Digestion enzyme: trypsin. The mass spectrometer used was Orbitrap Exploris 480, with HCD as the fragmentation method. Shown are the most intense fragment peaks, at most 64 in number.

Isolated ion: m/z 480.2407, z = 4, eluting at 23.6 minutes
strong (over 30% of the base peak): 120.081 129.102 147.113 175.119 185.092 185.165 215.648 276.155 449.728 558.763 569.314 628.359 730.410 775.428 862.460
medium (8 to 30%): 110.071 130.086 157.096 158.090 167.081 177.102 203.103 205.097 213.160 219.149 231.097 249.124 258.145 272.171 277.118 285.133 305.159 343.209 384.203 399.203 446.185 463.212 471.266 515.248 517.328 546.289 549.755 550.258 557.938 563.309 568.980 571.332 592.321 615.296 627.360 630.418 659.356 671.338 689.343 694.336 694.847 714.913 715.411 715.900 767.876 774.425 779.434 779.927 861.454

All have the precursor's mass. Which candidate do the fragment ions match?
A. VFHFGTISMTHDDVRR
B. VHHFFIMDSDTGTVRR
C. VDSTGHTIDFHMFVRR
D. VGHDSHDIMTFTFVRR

Option A: VFHFGTISMTHDDVRR. b and y ions matched to peaks: 11 for A, 3 for B, 2 for C and 4 for D.

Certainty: very high, 99%
Assignments: y9++ = 558.763, imm F = 120.081, y3++ = 215.648, y7++ = 449.728, y1 = 175.119, y8++ = 515.248, imm H = 110.071, b6 = 689.343, y6++ = 399.203, y13++ = 767.876, b3 = 384.203, a2 = 219.149, y9-H2O++ M+1 = 550.258, y12++ = 694.336, y9-H2O++ = 549.755, y1-NH3 = 158.090, y14+++ = 557.938